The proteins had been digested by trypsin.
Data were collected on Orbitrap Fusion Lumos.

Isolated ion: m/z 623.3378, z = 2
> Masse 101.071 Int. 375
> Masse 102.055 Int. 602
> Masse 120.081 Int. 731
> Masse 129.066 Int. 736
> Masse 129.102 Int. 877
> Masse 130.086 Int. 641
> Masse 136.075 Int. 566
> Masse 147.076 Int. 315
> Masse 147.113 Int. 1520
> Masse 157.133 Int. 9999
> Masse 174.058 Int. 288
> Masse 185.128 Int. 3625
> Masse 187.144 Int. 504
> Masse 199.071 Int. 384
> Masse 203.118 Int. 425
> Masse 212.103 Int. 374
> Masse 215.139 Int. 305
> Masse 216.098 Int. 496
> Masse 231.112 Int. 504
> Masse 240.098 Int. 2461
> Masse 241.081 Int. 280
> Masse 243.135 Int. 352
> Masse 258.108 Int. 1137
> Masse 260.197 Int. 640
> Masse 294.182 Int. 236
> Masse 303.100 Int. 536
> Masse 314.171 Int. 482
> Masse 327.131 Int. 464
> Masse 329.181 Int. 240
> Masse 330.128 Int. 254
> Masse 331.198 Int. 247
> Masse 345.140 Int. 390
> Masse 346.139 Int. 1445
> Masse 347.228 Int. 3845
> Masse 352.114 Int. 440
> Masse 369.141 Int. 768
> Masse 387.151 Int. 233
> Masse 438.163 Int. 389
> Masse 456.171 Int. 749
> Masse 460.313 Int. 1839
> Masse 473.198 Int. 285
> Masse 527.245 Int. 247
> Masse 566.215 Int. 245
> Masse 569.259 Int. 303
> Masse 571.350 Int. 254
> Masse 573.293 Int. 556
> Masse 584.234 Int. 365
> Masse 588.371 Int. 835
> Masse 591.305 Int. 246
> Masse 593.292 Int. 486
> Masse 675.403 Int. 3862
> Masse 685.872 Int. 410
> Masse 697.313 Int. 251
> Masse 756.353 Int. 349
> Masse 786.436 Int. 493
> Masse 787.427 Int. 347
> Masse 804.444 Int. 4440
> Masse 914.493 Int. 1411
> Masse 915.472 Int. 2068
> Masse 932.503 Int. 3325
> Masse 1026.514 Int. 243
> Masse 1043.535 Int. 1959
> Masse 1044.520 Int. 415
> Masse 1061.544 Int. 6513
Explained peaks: 147.113 y1 +K | 260.197 y2 +L | 347.228 y3 +S | 675.403 y6 +TQV | 804.444 y7 +E | 932.503 y8 +Q | 1061.544 y9 +E | 185.128 b2 +AI | 314.171 b3 +E | 129.102 y1-H2O | 130.086 y1-NH3 | 786.436 y7-H2O | 914.493 y8-H2O | 915.472 y8-NH3 | 1043.535 y9-H2O | 1044.520 y9-NH3 | 157.133 a2 | 215.139 int(IE-CO) | 240.098 int(EQ-H2O) | 243.135 int(IE) | 258.108 int(EQ) | 329.181 int(TQV) | 369.141 int(EQE-H2O) | 387.151 int(EQE) | 101.071 imm(Q) | 102.055 imm(E)
Ranking:
#1 AIEQETQVSLK (0.99)
Calculated monoisotopic mass: 1244.6612 Da; Precursor mass error: -0.1 ppm; Explained intensity: 74%; Cleavages seen: 7 of 10; Observed mass: 1244.661 Da; Residues whose order the peaks leave open: A1-I2, T6-V8